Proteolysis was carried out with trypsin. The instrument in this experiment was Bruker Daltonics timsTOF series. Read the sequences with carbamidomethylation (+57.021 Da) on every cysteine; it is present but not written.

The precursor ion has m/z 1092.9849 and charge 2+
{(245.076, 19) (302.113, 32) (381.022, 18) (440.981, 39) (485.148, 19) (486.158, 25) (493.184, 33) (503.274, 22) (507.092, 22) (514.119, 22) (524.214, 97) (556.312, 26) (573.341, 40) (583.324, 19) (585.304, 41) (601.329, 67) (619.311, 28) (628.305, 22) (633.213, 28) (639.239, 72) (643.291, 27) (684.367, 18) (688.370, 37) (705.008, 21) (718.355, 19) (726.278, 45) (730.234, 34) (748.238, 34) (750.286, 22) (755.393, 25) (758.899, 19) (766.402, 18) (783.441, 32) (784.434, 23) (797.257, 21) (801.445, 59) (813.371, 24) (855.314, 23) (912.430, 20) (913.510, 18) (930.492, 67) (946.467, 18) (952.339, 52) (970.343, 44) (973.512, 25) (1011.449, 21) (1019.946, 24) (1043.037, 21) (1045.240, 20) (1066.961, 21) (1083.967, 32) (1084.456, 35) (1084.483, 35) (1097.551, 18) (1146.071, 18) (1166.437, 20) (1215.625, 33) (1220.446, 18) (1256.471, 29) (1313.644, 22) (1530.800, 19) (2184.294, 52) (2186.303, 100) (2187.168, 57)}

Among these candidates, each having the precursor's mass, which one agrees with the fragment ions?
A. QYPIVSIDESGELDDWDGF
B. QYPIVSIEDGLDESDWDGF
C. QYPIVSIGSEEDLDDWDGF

The answer is B. The counts of b and y ions that match are 5 for A, 10 for B and 5 for C.

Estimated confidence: 0.99
Marked peaks: y4 at 524.21, a5 at 573.34, b5-18 at 583.32, b5 at 601.33, y5 at 639.24, b6 at 688.37, y6 at 726.28, b7-18 at 783.44, b7 at 801.45, y7 at 855.31, b8 at 930.49, y8-18 at 952.34, y8 at 970.34, p-18^2+ at 1083.97, p-17^2+ at 1084.48, b11 at 1215.63